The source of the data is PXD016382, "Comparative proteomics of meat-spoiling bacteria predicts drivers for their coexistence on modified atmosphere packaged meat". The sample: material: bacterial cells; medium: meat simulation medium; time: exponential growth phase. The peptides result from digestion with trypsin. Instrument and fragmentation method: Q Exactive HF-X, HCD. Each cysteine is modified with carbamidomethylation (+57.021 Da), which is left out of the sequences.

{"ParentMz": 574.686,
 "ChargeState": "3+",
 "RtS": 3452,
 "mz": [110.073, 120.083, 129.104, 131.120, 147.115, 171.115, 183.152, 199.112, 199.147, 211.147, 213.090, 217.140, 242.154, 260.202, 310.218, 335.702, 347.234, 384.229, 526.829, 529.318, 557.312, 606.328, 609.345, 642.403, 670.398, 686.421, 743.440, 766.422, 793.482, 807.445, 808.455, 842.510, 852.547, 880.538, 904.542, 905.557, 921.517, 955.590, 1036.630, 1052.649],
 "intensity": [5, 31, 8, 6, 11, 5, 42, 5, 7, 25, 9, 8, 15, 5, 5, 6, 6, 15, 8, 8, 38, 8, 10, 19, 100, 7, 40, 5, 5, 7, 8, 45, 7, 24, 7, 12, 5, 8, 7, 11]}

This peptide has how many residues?
The peptide has 16 residues.

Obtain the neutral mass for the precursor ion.
By the relation M = (m/z − 1.00728) × 3, M is 1721.036 Da.

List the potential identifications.
RAESLLPIVGLPESIK
Certainty: almost certain

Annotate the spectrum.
{"b6": 670.398, "y8": 842.510, "int LP-CO": 183.152, "y7": 743.440, "b5": 557.312, "int LP": 211.147, "b8": 880.538, "a6": 642.403, "b7(2+)": 384.229, "y10": 1052.649, "y1": 147.115, "a5": 529.318, "y10(2+)": 526.829, "y1-H2O": 129.104, "y9": 955.590, "b10": 1036.630, "a8": 852.547, "y6": 686.421, "y3": 347.234, "b6(2+)": 335.702, "int PIV": 310.218, "y2": 260.202, "int GL": 171.115}

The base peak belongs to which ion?
The ion b6 accounts for m/z 670.398: the first 6 residues (RAESLL), charge 1+.